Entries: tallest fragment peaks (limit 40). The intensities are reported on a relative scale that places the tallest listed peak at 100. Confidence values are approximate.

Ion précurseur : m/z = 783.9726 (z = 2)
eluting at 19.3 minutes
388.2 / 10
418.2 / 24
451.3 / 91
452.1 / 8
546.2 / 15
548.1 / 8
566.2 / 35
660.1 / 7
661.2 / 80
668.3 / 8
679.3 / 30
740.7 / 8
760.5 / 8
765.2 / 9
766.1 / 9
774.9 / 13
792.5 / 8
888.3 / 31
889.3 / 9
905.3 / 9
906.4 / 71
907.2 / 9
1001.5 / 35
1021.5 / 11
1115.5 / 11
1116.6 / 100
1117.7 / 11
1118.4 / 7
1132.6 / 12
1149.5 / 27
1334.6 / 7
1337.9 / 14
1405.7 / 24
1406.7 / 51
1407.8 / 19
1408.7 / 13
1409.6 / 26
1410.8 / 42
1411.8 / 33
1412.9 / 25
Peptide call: [iTRAQ8plex]-LQDNIIDK[iTRAQ8plex] - secure
Modifications: an iTRAQ 8-plex tag on the N-terminus and an iTRAQ 8-plex tag on K8
Elemental formula: C55[13C]14H119N17[15N]2O21
Bond coverage: 7 of 7
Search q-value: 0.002
Organism: Saccharomyces cerevisiae
Interpreted peaks:
b1	418.2
y1	451.3
y1 13C	452.1
b2	546.2
y2-H2O	548.1
y2	566.2
b3	661.2
y3	679.3
precursor-H2O++	774.9
y4	792.5
b5	888.3
b5 13C	889.3
y5	906.4
b6	1001.5
y6	1021.5
b7	1116.6
b7 13C	1117.7
y7	1149.5

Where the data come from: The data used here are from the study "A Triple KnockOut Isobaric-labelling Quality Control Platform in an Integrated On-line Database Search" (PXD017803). The sample was obtained from Saccharomyces cerevisiae. The proteins underwent trypsin digestion. Ions fragmented via CID. The fragment scans are low resolution (about ±0.5 m/z).